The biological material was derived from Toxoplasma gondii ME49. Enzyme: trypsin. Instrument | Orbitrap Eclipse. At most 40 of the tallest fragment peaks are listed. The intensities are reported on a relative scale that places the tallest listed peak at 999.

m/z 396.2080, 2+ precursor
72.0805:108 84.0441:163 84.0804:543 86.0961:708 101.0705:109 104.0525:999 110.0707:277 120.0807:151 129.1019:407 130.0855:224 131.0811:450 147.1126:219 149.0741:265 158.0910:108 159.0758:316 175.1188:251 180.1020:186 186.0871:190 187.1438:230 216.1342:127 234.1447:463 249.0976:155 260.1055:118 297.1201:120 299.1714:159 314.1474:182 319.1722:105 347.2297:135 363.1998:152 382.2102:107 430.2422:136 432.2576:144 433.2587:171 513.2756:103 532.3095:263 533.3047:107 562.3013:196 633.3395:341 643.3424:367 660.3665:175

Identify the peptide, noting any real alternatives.
MQNAISK (99%)

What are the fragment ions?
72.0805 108 none
84.0441 163 imm Q-NH3
84.0804 543 imm K-NH3
86.0961 708 imm L/I
101.0705 109 imm Q
104.0525 999 imm M
110.0707 277 none
120.0807 151 none
129.1019 407 y1-H2O
130.0855 224 y1-NH3
131.0811 450 none
147.1126 219 y1
149.0741 265 none
158.0910 108 none
159.0758 316 none
175.1188 251 none
180.1020 186 none
186.0871 190 none
187.1438 230 none
216.1342 127 y2-H2O
234.1447 463 y2
249.0976 155 none
260.1055 118 b2
297.1201 120 none
299.1714 159 internal NAI
314.1474 182 internal QNA
319.1722 105 none
347.2297 135 y3
363.1998 152 none
382.2102 107 none
430.2422 136 none
432.2576 144 none
433.2587 171 none
513.2756 103 none
532.3095 263 y5
533.3047 107 none
562.3013 196 none
633.3395 341 none
643.3424 367 y6-NH3
660.3665 175 y6

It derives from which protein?
Rhoptry neck protein 4 (RON4, B6KJ32), residues 505 to 511; number of other genes with the same peptide: 2.